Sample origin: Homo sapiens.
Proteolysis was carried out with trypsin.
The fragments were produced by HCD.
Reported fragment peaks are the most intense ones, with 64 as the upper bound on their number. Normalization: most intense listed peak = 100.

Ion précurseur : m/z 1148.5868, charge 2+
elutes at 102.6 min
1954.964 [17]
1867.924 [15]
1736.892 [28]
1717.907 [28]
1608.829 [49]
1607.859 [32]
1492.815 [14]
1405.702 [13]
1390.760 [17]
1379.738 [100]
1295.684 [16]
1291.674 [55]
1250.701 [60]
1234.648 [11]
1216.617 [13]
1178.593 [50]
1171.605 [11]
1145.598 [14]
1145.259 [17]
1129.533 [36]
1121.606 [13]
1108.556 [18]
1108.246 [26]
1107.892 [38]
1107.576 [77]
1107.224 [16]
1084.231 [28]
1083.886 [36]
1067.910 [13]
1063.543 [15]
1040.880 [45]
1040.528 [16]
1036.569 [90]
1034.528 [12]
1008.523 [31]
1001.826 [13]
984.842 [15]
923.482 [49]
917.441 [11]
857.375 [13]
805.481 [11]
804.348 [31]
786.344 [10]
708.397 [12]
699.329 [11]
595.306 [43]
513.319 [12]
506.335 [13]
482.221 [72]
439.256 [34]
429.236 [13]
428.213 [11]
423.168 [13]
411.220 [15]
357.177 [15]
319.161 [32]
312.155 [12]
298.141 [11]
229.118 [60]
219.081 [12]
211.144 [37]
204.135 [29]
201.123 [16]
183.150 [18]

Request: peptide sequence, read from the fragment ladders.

Precursor (2+) at m/z 1148.5868: neutral mass 2295.159 Da.

For the y series, read from the C-terminus and start from water plus a proton (19.018):
y2 204.135: +185.117 = a gap (could be G + K, in either order)
y3 319.161: +115.026 = D
y4 482.221: +163.060 = Y
y5 595.306: +113.085 = L/I
y6 708.397: +113.091 = L/I
y8 923.482: +215.085 = a gap (could be N + T, or Q + S, in either order)
y9 1036.569: +113.087 = L/I
y11 1250.701: +214.132 = a gap (could be L/I + T, in either order)
y12 1379.738: +129.037 = E
y13 1492.815: +113.077 = L/I
y14 1607.859: +115.044 = D
y15 1736.892: +129.033 = E
y16 1867.924: +131.032 = M
y17 1954.964: +87.040 = S
Gap between the last y ion and the whole peptide (MH+): 341.20 = residues left unassigned

The b-ion series, read from the N-terminus, with a start of 1.007 (one proton):
b2 229.118: +228.111 = a gap (could be D + L/I, or E + V, or M + P, in either order)
b4 429.236: +200.118 = a gap (could be L/I + S, or T + V, in either order)
b(n) 804.348: +375.112 = residues left unassigned
b(n) 917.441: +113.093 = L/I

Across the two ladders, b 229.118 to the complement of y 1954.964: 113.09 = L/I

These steps get as far as [228.111 Da]LSMEDLE[214.132 Da]L[215.085 Da]LLYD[185.117 Da], leaving the gaps open. Leu and Ile weigh the same, so both are written L.

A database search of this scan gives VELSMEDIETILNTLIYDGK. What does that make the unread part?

228.111 = VE (calculated 228.111)
214.132 = TI (calculated 214.132)
215.085 = NT (calculated 215.091)
185.117 = GK (calculated 185.116)
Its calculated mass is 2295.156 Da, and the precursor gives 2295.159.

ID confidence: firm, 99%
Annotation:
201.123	a2
204.135	y2
219.081	int SM
229.118	b2
319.161	y3
411.220	b4-H2O
429.236	b4
482.221	y4
595.306	y5
708.397	y6
786.344	b7-H2O
804.348	b7
917.441	b8
923.482	y8
1034.528	y18(2+)
1036.569	y9
1250.701	y11
1379.738	y12
1492.815	y13
1607.859	y14
1736.892	y15
1867.924	y16
1954.964	y17